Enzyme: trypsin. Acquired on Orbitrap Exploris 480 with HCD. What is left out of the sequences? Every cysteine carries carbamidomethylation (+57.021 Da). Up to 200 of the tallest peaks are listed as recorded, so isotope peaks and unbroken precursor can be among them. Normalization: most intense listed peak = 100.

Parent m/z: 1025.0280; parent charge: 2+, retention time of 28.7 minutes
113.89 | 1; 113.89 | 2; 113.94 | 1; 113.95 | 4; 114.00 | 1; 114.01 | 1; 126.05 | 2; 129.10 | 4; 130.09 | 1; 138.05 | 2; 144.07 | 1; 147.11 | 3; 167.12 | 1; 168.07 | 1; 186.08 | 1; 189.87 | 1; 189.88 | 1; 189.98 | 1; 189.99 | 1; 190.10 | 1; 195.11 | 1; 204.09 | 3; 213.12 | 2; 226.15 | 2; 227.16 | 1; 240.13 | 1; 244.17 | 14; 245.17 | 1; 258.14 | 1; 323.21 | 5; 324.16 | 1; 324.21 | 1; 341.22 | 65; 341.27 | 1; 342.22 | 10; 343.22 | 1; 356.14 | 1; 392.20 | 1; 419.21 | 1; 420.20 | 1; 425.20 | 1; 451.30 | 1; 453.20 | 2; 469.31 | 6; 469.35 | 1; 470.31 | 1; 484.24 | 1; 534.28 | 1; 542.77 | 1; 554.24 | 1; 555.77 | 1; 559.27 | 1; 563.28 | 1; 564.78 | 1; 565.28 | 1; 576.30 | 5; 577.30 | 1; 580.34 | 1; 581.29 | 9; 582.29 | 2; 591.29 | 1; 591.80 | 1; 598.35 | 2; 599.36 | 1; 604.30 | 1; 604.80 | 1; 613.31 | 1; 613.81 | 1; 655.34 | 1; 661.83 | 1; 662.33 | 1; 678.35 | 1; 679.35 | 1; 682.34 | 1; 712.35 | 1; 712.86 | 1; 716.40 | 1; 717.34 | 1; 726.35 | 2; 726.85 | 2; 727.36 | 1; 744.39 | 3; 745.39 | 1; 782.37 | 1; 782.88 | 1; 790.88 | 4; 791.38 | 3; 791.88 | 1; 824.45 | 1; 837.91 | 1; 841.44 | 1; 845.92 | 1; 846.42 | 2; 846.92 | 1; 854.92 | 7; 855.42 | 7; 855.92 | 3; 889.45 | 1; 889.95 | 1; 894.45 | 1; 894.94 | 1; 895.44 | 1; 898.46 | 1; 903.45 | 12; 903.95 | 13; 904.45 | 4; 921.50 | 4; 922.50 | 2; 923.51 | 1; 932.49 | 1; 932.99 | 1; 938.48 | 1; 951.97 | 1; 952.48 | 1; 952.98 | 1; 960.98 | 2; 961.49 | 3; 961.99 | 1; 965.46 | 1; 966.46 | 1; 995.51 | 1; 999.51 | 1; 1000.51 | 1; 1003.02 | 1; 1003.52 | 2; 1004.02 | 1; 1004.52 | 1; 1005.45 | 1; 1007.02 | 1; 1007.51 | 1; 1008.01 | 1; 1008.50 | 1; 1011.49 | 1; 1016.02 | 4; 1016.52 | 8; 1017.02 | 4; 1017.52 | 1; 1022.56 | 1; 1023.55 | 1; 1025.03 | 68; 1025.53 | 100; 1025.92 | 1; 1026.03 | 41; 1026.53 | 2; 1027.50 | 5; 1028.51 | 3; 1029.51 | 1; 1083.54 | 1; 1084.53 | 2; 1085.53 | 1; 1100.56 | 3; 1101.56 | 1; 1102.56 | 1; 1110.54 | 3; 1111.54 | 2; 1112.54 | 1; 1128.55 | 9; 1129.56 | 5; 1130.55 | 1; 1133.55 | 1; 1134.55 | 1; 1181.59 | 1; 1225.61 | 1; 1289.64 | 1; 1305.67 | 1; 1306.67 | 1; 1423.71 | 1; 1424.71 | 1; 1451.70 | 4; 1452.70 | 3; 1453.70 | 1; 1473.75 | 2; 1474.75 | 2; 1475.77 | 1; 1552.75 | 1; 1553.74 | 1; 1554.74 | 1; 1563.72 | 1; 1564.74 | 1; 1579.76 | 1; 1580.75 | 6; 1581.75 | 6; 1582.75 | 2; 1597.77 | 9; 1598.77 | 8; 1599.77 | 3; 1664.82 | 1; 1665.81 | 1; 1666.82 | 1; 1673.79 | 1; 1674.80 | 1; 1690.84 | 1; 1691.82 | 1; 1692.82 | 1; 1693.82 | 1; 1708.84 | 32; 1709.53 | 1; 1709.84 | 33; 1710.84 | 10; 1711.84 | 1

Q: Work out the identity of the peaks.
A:
147.11	y1 +K
244.17	y2 +P
341.22	y3 +P
469.31	y4 +K
598.35	y5 +E
824.45	y7 +PE
921.50	y8 +P
1022.56	y9 +T
1305.67	y12 +PGE
1473.75	y14 +PA
932.49	y17^2 +PHR
420.20	b5
576.30	b6 +R
744.39	b8 +PA
841.44	b9 +P
898.46	b10 +G
1027.50	b11 +E
1128.55	b12 +T
564.78	b12^2
1225.61	b13 +P
613.31	b13^2
661.83	b14^2 +P
1451.70	b15 +E
726.35	b15^2
1580.75	b16 +E
790.88	b16^2
1708.84	b17 +K
854.92	b17^2
903.45	b18^2 +P
951.97	b19^2 +P
129.10	y1-H2O
130.09	y1-NH3
226.15	y2-H2O
323.21	y3-H2O
451.30	y4-H2O
580.34	y5-H2O
952.48	y18-NH3^2
559.27	b6-NH3
655.34	b7-H2O
1110.54	b12-H2O
555.77	b12-H2O^2
604.30	b13-H2O^2
717.34	b15-H2O^2
1563.72	b16-NH3
782.37	b16-NH3^2
1690.84	b17-H2O
1691.82	b17-NH3
845.92	b17-H2O^2
894.45	b18-H2O^2
392.20	a5
716.40	a8
999.51	a11
1100.56	a12
1423.71	a15
1552.75	a16
1016.02	prec-H2O^2
1016.52	prec-NH3^2
1025.03	prec^2
167.12	internal-PP-CO
195.11	internal-PP
240.13	internal-EK-H2O
258.14	internal-EK
324.16	internal-PPE
356.14	internal-PEE
425.20	internal-ETPP
453.20	internal-PPEE
484.24	internal-PEEK
581.29	internal-PPEEK
227.16	y2-H2O+i
245.17	y2+i
324.21	y3-H2O+i
342.22	y3+i
343.22	y3+2i
470.31	y4+i
565.28	b12^2+i
577.30	b6+i
582.29	internal-PPEEK+i
599.36	y5+i
604.80	b13-H2O^2+i
613.81	b13^2+i
662.33	b14^2+i
726.85	b15^2+i
727.36	b15^2+2i
745.39	b8+i
791.38	b16^2+i
791.88	b16^2+2i
846.42	b17-H2O^2+i
846.92	b17-H2O^2+2i
855.42	b17^2+i
855.92	b17^2+2i
894.94	b18-H2O^2+i
895.44	b18-H2O^2+2i
903.95	b18^2+i
904.45	b18^2+2i
922.50	y8+i
923.51	y8+2i
932.99	y17^2+i
952.98	y18-NH3^2+i
1000.51	a11+i
1017.02	prec-NH3^2+i
1017.52	prec-NH3^2+2i
1025.53	prec^2+i
1026.03	prec^2+2i
1026.53	prec^2+3i
1028.51	b11+i
1029.51	b11+2i
1101.56	a12+i
1102.56	a12+2i
1111.54	b12-H2O+i
1112.54	b12-H2O+2i
1129.56	b12+i
1130.55	b12+2i
1306.67	y12+i
1424.71	a15+i
1452.70	b15+i
1453.70	b15+2i
1474.75	y14+i
1475.77	y14+2i
1581.75	b16+i
1582.75	b16+2i
1692.82	b17-NH3+i
1693.82	b17-NH3+2i
1709.84	b17+i
1710.84	b17+2i
1711.84	b17+3i

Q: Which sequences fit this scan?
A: GAGPHRPAPGETPPEEKPPK (confidence 99%)

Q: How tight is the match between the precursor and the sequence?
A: The deviation from the calculated m/z of 1025.0292 is -1.2 ppm.

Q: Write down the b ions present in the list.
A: b5, b6, b8, b9, b10, b11, b12, b13, b14, b15, b16, b17, b18 and b19.